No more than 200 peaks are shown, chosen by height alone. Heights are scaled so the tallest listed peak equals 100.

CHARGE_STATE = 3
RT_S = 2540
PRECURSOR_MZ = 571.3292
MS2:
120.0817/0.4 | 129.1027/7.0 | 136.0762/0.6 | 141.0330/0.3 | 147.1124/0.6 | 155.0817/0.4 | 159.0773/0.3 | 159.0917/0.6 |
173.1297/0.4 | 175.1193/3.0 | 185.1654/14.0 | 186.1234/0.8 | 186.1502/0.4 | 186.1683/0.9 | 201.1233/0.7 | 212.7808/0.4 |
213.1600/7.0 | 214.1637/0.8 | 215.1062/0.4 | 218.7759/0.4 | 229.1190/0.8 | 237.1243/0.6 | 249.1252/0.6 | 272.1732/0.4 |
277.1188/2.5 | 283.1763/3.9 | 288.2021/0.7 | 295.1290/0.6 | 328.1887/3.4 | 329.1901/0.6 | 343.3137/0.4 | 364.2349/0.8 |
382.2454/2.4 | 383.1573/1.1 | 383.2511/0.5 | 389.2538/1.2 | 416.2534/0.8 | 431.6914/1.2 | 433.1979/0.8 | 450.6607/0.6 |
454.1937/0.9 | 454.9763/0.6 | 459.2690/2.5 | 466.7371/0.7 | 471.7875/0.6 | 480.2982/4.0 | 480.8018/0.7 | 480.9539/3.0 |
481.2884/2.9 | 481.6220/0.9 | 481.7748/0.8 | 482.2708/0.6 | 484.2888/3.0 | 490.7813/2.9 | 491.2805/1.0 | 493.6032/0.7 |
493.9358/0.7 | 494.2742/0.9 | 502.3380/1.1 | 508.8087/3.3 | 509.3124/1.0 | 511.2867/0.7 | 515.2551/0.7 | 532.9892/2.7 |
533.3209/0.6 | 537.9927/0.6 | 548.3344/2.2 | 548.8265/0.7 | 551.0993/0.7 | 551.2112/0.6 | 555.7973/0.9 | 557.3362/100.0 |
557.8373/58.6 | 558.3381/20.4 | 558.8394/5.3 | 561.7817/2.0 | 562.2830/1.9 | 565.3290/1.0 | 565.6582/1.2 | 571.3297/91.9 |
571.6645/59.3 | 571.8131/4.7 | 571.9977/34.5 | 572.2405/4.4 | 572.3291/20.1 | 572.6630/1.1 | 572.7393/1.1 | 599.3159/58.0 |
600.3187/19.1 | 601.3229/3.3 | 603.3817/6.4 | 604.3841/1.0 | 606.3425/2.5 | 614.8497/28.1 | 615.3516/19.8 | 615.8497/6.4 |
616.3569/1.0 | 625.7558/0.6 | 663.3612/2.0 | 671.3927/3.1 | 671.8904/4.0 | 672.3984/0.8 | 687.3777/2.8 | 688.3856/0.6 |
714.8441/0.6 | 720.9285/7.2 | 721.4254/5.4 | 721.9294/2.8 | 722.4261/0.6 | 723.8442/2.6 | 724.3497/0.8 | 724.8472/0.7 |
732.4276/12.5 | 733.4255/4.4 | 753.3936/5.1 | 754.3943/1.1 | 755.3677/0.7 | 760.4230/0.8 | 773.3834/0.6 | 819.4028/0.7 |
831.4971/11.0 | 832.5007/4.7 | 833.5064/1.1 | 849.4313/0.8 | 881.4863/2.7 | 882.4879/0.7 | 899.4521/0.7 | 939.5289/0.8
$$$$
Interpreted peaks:
175.1193  y1 +R
288.2021  y2 +I
389.2538  y3 +T
502.3380  y4 +L
603.3817  y5 +T
732.4276  y6 +E
831.4971  y7 +V
416.2534  y7++
480.2982  y8++ +K
508.8087  y9++ +G
557.3362  y10++ +P
614.8497  y11++ +D
671.3927  y12++ +I
720.9285  y13++ +V
480.9539  y13+++
532.9892  y14+++ +R
484.2888  b4
599.3159  b5 +D
753.3936  b7 +PG
881.4863  b8 +K
490.7813  b9++ +V
186.1234  y3-H2O++
471.7875  y8-NH3++
548.3344  y10-H2O++
548.8265  y10-NH3++
606.3425  y11-NH3++
481.7748  b9-H2O++
760.4230  b14-H2O++
565.3290  prec-H2O+++
565.6582  prec-NH3+++
571.3297  prec+++
155.0817  PG internal
185.1654  VI-CO internal
201.1233  ID-CO internal
213.1600  VI internal
229.1190  ID internal
283.1763  PGK internal
328.1887  VID internal
382.2454  PGKV internal
511.2867  PGKVE internal
186.1683  VI-CO internal 13C
214.1637  VI internal 13C
329.1901  VID internal 13C
383.2511  PGKV internal 13C
480.8018  y8++ 13C
481.2884  y13+++ 13C
481.6220  y13+++ 13C2
491.2805  b9++ 13C
509.3124  y9++ 13C
533.3209  y14+++ 13C
557.8373  y10++ 13C
558.3381  y10++ 13C2
558.8394  y10++ 13C3
571.6645  prec+++ 13C
571.9977  prec+++ 13C2
572.3291  prec+++ 13C3
600.3187  b5 13C
601.3229  b5 13C2
604.3841  y5 13C
615.3516  y11++ 13C
615.8497  y11++ 13C2
616.3569  y11++ 13C3
671.8904  y12++ 13C
721.4254  y13++ 13C
721.9294  y13++ 13C2
722.4261  y13++ 13C3
733.4255  y6 13C
754.3943  b7 13C
832.5007  y7 13C
833.5064  y7 13C2
882.4879  b8 13C
First choice: DRVIDPGKVETLTIR
How sure: 99%
Calculated monoisotopic mass: 1710.9628 Da
Share of listed intensity explained: 91%

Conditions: Species sampled: Homo sapiens. Fragment ions were generated by HCD.